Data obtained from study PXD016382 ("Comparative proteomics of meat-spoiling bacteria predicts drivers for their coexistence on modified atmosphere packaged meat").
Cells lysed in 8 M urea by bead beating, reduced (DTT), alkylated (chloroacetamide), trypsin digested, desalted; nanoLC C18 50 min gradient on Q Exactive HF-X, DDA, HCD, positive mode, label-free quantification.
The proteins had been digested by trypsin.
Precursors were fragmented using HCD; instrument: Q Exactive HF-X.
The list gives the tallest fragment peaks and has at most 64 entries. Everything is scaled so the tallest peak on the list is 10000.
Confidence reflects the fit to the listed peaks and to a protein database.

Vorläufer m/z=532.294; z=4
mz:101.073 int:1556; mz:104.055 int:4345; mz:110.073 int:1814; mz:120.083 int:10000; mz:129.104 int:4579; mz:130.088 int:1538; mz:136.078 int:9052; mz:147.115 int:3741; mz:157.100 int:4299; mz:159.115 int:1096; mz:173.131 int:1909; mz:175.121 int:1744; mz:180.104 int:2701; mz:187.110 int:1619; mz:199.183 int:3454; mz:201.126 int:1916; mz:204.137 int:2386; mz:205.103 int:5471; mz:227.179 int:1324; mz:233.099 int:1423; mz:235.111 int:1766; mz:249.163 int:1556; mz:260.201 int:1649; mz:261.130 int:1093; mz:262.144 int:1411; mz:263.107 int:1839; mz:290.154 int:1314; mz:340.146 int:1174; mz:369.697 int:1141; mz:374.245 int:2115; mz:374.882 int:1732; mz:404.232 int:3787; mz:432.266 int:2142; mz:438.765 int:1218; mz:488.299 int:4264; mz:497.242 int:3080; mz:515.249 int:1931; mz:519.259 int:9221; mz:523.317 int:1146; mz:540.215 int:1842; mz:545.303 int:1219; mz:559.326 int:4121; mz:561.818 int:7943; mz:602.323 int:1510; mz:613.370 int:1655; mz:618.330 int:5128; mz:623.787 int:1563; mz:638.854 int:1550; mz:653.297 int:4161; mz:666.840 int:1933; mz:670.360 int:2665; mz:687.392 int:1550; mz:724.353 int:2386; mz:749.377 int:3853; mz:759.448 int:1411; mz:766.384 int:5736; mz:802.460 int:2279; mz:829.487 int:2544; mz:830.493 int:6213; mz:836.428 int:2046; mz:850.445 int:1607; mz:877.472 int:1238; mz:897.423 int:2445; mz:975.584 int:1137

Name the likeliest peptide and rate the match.
LYLHHVLVM[Oxidation]PGYQGQGLGK - 0.98

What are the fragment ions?
136.078  imm. Y
561.818  b9^2
129.104  y1-H2O
104.055  imm. M
488.299  b8^2
559.326  y6
147.115  y1
670.360  y7-NH3
204.137  y2
374.245  y4
110.073  imm. H
374.882  b9^3
187.110  y2-NH3
101.073  imm. Q
249.163  a2
638.854  b11^2
687.392  y7
130.088  y1-NH3
438.765  b7^2
975.584  b8
159.115  y3^2

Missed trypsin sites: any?
None were missed.

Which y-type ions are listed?
y1, y2, y3, y4, y6 and y7.